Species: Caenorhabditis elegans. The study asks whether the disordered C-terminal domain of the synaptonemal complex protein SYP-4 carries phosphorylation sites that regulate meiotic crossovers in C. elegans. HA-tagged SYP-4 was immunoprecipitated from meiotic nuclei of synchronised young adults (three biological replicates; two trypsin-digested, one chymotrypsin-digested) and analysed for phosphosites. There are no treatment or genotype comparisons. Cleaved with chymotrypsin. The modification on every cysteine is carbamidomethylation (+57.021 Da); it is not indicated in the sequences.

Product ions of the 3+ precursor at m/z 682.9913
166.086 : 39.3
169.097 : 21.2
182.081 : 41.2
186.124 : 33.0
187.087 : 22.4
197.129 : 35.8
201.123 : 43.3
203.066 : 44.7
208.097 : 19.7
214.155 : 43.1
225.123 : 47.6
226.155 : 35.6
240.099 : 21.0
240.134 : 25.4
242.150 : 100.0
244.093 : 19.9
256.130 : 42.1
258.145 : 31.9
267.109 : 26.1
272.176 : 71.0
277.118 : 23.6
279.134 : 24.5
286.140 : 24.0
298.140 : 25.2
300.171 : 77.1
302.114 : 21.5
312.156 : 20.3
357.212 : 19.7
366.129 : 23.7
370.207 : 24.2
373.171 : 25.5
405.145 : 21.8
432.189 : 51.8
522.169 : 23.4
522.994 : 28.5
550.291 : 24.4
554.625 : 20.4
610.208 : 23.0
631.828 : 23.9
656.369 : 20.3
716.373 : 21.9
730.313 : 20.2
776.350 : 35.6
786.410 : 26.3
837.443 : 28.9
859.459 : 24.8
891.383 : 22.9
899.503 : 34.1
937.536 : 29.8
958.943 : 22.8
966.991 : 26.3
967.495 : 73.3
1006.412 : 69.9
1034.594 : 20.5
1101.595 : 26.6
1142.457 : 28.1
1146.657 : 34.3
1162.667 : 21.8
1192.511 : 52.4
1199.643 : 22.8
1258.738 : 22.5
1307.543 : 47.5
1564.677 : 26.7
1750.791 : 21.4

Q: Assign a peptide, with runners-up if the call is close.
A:
#1 LQQISGIDSVDDESKHEF	firm, 99%

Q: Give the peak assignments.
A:
166.086 → y1
432.189 → y3
776.350 → y6
891.383 → y7
1006.412 → y8
1192.511 → y10
1307.543 → y11
1564.677 → y14
242.150 → b2
370.207 → b3
277.118 → y2-H2O
225.123 → b2-NH3
837.443 → b8-H2O
214.155 → a2
240.134 → internal-ISG-H2O
258.145 → internal-ISG
286.140 → internal-GID
373.171 → internal-SGID

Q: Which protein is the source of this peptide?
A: AMP deaminase (ampd-1, A0A2C9C377), residues 703 to 720.

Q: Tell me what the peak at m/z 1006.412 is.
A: m/z 1006.412 corresponds to y8, i.e. the last 8 residues (DDESKHEF), charge 1+.